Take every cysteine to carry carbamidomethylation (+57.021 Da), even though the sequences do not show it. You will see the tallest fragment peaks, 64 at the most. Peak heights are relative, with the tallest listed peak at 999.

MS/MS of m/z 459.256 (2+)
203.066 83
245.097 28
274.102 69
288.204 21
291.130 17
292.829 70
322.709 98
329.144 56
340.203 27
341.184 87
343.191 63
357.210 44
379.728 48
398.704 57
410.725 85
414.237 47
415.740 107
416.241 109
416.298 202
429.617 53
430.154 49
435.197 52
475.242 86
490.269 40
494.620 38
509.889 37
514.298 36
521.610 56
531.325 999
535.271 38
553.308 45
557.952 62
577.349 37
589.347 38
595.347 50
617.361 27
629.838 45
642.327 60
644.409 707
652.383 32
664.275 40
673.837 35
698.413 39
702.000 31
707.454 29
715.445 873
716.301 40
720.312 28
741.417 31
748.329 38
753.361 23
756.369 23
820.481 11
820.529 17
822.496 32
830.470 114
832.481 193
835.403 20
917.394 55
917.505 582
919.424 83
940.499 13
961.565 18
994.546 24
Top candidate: SDALDKIR
Estimated confidence: 99%
PTMs: none
Formula: C38H68N12O14
Explained intensity: 65%
Cleavages seen: 6 of 7
Precursor neutral mass: 916.497 Da
Peptide ends: one end was not made by the enzyme
Labelled peaks: 531.325 = y4+ | 715.445 = y6+ | 644.409 = y5+ | 917.505 = parent+ | 416.298 = y3+ | 830.470 = y7+ | 416.241 = y7++ iso1 | 415.740 = y7++ | 322.709 = y5++ | 203.066 = b2+ | 274.102 = b3+ | 357.210 = LDK internal | 698.413 = y6-NH3+ | 514.298 = y4-NH3+ | 288.204 = y2+

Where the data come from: The sample analysed here came from Homo sapiens. Recorded for this sample: strain: Caco-2; material: cells. The protease used was trypsin. Note that the instrument was Q Exactive. Processing: isotope clusters collapsed and converted to charge 1; other peaks left as measured.